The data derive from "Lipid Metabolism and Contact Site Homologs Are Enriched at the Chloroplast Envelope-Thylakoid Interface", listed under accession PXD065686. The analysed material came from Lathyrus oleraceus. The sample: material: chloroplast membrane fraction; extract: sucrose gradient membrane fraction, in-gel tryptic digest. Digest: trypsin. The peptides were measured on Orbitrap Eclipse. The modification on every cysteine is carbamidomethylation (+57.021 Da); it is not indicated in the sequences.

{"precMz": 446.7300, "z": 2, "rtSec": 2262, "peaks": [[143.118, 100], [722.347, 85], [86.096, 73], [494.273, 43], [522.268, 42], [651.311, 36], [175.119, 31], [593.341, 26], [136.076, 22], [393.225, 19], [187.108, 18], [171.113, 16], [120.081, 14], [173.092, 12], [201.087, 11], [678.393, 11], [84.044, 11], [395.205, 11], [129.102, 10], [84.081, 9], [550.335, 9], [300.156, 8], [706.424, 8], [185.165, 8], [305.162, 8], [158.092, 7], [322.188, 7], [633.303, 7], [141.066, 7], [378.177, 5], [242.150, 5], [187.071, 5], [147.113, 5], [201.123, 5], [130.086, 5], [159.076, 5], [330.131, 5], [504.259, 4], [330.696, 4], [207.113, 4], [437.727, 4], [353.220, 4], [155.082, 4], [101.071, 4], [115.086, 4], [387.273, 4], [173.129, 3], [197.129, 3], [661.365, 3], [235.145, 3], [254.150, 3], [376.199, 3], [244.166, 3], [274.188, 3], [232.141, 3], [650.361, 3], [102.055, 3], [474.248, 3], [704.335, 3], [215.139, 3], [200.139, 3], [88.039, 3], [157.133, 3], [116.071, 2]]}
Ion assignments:
ion	m/z
imm E-H2O	84.044
imm L/I	86.096
imm E	102.055
imm F	120.081
a2	143.118
y1-NH3	158.092
b2	171.113
internal AE-CO	173.092
y1	175.119
internal AE	201.087
b3	242.150
y2-NH3	305.162
y2	322.188
internal AEQ(+0.98)	330.131
y3-NH3	376.199
y3	393.225
prec-H2O++	437.727
y4-H2O	504.259
y4	522.268
y5-H2O	633.303
y5	651.311
y6-H2O	704.335
y6	722.347
Proposed sequence: GLAEQ(+0.98)AFR (prob. 0.99)
Molecular formula: C39H61N11O13 | Theoretical neutral mass: 891.4450 Da | Bond coverage: 6 of 7 | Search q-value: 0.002 | Neutral mass: 891.445 Da